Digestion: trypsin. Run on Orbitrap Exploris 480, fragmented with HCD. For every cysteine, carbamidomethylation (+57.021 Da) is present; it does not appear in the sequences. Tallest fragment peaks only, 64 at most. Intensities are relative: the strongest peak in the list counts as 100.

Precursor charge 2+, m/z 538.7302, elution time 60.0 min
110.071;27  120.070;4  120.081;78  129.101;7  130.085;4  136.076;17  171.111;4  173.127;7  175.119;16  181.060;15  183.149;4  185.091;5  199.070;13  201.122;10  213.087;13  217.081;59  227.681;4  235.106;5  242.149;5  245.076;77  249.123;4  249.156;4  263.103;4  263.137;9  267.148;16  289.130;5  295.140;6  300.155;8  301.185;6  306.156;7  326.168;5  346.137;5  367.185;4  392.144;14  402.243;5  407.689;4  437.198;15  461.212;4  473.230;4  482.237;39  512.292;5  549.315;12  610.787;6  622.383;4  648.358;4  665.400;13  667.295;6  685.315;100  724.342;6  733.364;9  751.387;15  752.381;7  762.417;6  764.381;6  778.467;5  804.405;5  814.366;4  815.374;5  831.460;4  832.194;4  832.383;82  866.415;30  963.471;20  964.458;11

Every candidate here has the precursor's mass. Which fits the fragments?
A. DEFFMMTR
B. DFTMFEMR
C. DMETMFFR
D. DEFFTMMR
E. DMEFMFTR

Best fit: D

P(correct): 95%
Assigned peaks: 685.315 = y5; 832.383 = y6; 120.081 = imm. F; 245.076 = b2; 217.081 = a2; 175.119 = y1; 437.198 = y3; 392.144 = b3; 306.156 = y2; 289.130 = y2-NH3; 407.689 = y6-H2O(2+); 814.366 = y6-H2O; 249.123 = internal FT